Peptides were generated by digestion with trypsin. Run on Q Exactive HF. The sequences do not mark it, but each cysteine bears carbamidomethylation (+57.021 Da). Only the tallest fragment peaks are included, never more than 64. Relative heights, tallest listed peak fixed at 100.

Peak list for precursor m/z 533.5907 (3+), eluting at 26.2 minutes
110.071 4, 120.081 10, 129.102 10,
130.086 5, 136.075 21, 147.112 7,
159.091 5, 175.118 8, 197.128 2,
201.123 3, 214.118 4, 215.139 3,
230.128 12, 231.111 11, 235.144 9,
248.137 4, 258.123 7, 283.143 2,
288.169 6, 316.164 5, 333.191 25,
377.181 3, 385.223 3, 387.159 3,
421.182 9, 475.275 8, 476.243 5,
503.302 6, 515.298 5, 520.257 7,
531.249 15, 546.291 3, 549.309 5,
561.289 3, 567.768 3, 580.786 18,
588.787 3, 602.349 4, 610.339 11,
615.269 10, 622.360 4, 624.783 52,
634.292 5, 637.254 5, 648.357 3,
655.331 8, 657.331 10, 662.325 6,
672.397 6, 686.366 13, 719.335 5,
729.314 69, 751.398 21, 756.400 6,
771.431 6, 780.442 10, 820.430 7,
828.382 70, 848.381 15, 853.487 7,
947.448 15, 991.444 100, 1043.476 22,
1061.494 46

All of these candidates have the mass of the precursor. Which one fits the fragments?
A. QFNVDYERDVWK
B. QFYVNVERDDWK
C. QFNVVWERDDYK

The answer is B.

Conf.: 0.99
Fragment assignments: 120.08 imm(F) | 129.10 y1-H2O | 130.09 y1-NH3 | 136.08 imm(Y) | 147.11 y1 | 159.09 imm(W) | 248.14 a2 | 258.12 b2-H2O | 316.16 y2-NH3 | 333.19 y2 | 377.18 internal YVN | 387.16 internal RDD | 421.18 b3-H2O | 520.26 b4-H2O | 531.25 y8^2+ | 567.77 b9-NH3^2+ | 580.79 y9^2+ | 624.78 b10-H2O^2+ | 634.29 b5-H2O | 662.33 y10^2+ | 719.34 y5 | 848.38 y6 | 947.45 y7 | 1043.48 y8-H2O | 1061.49 y8